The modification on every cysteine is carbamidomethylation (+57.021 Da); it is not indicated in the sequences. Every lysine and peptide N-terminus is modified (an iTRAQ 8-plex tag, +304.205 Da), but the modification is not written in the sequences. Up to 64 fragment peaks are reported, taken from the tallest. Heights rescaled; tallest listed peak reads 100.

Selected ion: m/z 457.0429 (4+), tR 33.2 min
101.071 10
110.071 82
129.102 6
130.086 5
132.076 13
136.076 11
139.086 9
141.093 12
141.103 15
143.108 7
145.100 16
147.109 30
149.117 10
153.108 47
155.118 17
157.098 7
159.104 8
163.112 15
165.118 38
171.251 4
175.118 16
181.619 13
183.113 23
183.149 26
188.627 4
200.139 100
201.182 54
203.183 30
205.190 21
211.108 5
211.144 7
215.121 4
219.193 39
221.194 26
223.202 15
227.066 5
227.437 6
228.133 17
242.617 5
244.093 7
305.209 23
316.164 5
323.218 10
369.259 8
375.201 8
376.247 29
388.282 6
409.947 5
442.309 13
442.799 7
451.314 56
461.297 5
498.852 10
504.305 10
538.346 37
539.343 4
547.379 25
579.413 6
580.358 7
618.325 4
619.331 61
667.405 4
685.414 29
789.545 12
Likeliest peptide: AQDLPLKK
How sure: 99%
PTMs: only the fixed ones; Formula: C62[13C]21H145N20[15N]3O21; Error: -9.6 ppm; Matched intensity: 20%; Bonds covered: 7 of 7; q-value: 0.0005; Source protein: Extended synaptotagmin-1 (ESYT1, A0A452FSJ8); Species: Capra hircus; Observed mass: 1824.142 Da; Stretches of unproven order: none
Peak labels:
Imm-Q 101.071
tag ion 305.209
b1 376.247
y2^2+ 442.309
y1 451.314
y3^2+ 498.852
b2 504.305
y4^2+ 547.379
b3 619.331

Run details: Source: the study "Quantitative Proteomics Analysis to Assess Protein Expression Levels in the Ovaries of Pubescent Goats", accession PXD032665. Derived from Capra hircus. Conditions of this sample: strain: Anhui white goat; material: ovary; itraq mix: prepubertal and pubertal ovaries. Enzymatic digestion was performed using trypsin. Spectra from Q Exactive HF.